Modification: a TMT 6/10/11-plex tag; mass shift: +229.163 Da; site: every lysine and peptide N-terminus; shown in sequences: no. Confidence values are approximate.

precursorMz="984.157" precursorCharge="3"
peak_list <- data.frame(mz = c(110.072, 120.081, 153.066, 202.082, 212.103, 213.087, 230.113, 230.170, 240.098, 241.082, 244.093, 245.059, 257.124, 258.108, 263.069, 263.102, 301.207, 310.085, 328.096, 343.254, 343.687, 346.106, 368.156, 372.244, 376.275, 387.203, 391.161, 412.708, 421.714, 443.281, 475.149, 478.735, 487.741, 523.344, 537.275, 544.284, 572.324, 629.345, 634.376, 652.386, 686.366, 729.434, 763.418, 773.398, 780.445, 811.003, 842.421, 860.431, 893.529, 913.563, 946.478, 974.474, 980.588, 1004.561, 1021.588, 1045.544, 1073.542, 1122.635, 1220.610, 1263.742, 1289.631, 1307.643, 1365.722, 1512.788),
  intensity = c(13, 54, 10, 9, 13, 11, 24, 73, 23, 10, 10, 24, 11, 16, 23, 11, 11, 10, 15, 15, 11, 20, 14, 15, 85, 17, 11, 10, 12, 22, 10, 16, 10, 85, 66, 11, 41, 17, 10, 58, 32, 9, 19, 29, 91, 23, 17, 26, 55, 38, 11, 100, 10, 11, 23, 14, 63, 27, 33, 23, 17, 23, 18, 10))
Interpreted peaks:
376.275 y1+ +K
523.344 y2+ +F
652.386 y3+ +E
780.445 y4+ +Q
893.529 y5+ +I
1021.588 y6+ +Q
1122.635 y7+ +T
1365.722 y9+ +DQ
1512.788 y10+ +F
301.207 b1+ +A
372.244 b2+ +A
443.281 b3+ +A
572.324 b4+ +E
629.345 b5+ +G
686.366 b6+ +G
773.398 b7+ +S
860.431 b8+ +S
974.474 b9+ +N
1073.542 b10+ +V
1220.610 b11+ +F
1307.643 b12+ +S
634.376 y3-H2O+
763.418 y4-NH3+
1004.561 y6-NH3+
842.421 b8-H2O+
1289.631 b12-H2O+
946.478 a9+
1045.544 a10+
202.082 int. SN
212.103 int. QT-H2O
230.113 int. QT
240.098 int. QE-H2O
244.093 int. DQ
258.108 int. QE
263.102 int. FD
391.161 int. FDQ
120.081 Imm-F
230.170 tag ion
Peptide: AAAEGGSSNVFSMFDQTQIQEFK
Reliability: 99%
Matched intensity: 73% | Bonds covered: 21 of 22 | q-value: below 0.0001 | Protein match: Myosin light chain 11 (MYL11, A0A9L0RRT1) | Location: 39-61 | Neutral mass: 2949.449 Da | Stretches of unproven order: D15-Q16

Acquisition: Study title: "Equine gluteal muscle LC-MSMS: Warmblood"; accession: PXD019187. Sample origin: Equus caballus. The study asks which molecular changes drive myofibrillar myopathy (MFM) in Warmblood horses. Gluteus medius biopsies from 5 MFM and 4 control Warmblood horses were profiled by TMT10 quantitative proteomics alongside a separate mRNA-seq dataset. Sample details: strain: Warmblood; material: gluteus medius muscle; mixed groups: myofibrillar myopathy and control horses in one TMT10 set; extract: RIPA buffer protein extract, tryptic peptides. The sample was digested using trypsin. The peptides were measured on Q Exactive HF.